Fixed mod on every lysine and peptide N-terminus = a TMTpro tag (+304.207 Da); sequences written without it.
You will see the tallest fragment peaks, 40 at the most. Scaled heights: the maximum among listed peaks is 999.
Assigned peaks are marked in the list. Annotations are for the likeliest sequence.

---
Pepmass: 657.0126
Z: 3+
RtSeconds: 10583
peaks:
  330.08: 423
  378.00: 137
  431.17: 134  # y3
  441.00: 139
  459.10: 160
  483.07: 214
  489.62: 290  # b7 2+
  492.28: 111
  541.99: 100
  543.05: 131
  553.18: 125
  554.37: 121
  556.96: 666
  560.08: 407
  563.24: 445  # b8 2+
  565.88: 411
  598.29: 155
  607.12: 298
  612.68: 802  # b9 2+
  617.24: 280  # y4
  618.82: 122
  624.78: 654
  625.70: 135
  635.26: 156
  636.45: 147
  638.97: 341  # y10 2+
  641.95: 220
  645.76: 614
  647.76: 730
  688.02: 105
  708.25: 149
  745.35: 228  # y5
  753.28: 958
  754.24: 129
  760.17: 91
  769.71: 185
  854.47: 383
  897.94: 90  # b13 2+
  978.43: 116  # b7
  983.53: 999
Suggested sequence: GFSPADVFVQWQQR
Match confidence: 0.90
Not ruled out: none in contention
Mods: only the fixed ones
Calculated monoisotopic mass: 1968.0178 Da
Bonds covered: 7 of 13
Observed mass: 1968.016 Da
Order not shown by the fragments: G1-P4, A5-V7

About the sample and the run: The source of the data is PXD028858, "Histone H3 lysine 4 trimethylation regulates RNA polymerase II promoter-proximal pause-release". Organism of origin: Mus musculus. Digestion was done with trypsin. Instrument: Orbitrap Fusion Lumos, CID. The fragment scans are low resolution (about ±0.5 m/z).